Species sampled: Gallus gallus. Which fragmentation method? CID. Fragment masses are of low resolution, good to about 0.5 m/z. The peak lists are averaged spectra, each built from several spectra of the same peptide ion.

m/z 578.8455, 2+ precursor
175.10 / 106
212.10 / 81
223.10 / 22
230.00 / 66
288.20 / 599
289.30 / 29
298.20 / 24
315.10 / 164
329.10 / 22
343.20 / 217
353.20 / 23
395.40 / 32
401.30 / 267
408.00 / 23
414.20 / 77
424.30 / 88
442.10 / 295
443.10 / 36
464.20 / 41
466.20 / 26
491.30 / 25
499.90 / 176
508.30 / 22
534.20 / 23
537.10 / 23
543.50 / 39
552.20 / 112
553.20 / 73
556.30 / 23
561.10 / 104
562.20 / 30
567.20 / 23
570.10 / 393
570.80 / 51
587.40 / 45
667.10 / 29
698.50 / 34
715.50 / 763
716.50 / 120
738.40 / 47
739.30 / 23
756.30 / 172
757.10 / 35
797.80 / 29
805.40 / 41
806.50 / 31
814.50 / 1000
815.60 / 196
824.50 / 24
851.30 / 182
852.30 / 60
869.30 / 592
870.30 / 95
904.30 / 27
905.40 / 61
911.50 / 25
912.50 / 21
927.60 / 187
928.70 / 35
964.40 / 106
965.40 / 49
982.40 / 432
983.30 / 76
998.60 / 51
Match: ASAIVQWIIR, 99%
Modifications: none; Formula: C54H89N15O13; Residues the ladder does not order: A1-S2
Marked peaks: 814.50 y6; 715.50 y5; 288.20 y2; 869.30 b8; 982.40 b9; 570.10 p-H2O^2; 442.10 b5; 401.30 y3; 343.20 b4; 815.60 y6 isotope; 927.60 y7; 851.30 b8-H2O; 499.90 y8^2; 756.30 b7; 315.10 a4; 716.50 y5 isotope; 552.20 b6-H2O; 175.10 y1; 964.40 b9-H2O; 870.30 b8 isotope; 424.30 b5-H2O; 212.10 b3-H2O; 983.30 b9 isotope; 230.00 b3; 852.30 b8-H2O isotope; 998.60 y8; 738.40 b7-H2O; 587.40 y4; 443.10 b5 isotope; 928.70 y7 isotope